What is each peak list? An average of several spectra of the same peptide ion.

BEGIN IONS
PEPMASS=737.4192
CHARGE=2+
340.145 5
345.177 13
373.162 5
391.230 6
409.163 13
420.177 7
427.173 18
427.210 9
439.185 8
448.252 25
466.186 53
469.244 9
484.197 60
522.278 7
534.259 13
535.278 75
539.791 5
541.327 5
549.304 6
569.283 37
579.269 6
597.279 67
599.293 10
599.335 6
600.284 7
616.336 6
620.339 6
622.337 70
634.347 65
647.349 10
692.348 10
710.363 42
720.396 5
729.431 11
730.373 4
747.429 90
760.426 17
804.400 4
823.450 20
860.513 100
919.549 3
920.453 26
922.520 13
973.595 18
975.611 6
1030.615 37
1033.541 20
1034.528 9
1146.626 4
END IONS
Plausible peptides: {"QLN(deam)SGLLLVSGPFK": "99%"}
Mods: deamidation on N3 | Molecular formula: C68H112N16O20 | Calculated mass: 1472.8239 Da
Ion assignments: {"340.145": "b3-NH3", "373.162": "internal LN(deam)SG", "391.230": "y3", "427.173": "b4-NH3", "448.252": "y4", "484.197": "b5-NH3", "535.278": "y5", "597.279": "b6-NH3", "616.336": "y6-H2O", "634.347": "y6", "710.363": "b7-NH3", "747.429": "y7", "823.450": "b8-NH3", "860.513": "y8", "922.520": "b9-NH3", "973.595": "y9", "1030.615": "y10"}

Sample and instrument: Species sampled: Zea mays. Peptides were fragmented with CID.